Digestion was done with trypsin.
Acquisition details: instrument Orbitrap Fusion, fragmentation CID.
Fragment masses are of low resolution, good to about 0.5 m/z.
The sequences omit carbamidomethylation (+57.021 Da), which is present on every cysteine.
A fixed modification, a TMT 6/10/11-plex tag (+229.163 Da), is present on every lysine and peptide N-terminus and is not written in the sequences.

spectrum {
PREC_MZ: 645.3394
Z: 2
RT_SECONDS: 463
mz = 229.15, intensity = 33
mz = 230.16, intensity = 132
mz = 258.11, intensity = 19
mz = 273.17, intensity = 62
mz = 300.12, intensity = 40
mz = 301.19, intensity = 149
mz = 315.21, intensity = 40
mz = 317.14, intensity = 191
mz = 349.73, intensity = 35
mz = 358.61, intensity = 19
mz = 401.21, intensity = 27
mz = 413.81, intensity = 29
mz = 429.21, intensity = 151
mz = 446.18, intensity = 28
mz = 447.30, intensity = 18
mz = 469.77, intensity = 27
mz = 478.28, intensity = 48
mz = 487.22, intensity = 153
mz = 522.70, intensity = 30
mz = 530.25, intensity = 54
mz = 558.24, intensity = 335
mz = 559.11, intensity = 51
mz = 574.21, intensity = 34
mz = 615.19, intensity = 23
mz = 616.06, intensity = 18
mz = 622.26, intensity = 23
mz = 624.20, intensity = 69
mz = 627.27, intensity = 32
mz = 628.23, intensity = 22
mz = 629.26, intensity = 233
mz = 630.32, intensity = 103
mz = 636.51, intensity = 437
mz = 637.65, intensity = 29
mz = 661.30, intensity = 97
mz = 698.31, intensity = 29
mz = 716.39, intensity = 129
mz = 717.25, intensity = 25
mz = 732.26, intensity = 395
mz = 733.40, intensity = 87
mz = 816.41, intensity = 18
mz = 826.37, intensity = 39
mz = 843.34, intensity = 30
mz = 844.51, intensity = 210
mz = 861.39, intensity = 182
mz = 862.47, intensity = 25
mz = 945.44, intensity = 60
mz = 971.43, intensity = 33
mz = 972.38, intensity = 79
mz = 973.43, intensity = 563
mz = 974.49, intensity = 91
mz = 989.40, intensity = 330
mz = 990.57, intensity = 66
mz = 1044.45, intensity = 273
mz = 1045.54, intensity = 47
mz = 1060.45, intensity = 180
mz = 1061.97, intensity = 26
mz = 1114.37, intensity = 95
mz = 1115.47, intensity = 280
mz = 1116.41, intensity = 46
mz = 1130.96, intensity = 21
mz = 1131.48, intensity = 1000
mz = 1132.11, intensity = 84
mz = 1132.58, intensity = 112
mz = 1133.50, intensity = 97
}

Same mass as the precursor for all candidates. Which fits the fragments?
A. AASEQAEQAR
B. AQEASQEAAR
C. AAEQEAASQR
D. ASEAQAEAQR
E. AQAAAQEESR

The answer is B, AQEASQEAAR. Compare the matched b and y ions: 6 for A, 16 for B, 5 for C, 5 for D and 5 for E.

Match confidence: very strong
Peak identities:
y2-NH3+: 229.15
a1+: 273.17
y3-NH3+: 300.12
b1+: 301.19
y3+: 317.14
a2+: 401.21
b2+: 429.21
y4+: 446.18
a3+: 530.25
b3+: 558.24
b3+ M+1: 559.11
y5+: 574.21
b4+: 629.26
b4+ M+1: 630.32
p-H2O++: 636.51
y6+: 661.30
b5-H2O+: 698.31
b5+: 716.39
b5+ M+1: 717.25
y7+: 732.26
y7+ M+1: 733.40
a6+: 816.41
b6-H2O+: 826.37
y8-H2O+: 843.34
b6+: 844.51
y8+: 861.39
y8+ M+1: 862.47
a7+: 945.44
y9-H2O+: 971.43
y9-NH3+: 972.38
b7+: 973.43
b7+ M+1: 974.49
y9+: 989.40
y9+ M+1: 990.57
b8+: 1044.45
b8+ M+1: 1045.54
b9+: 1115.47
b9+ M+1: 1116.41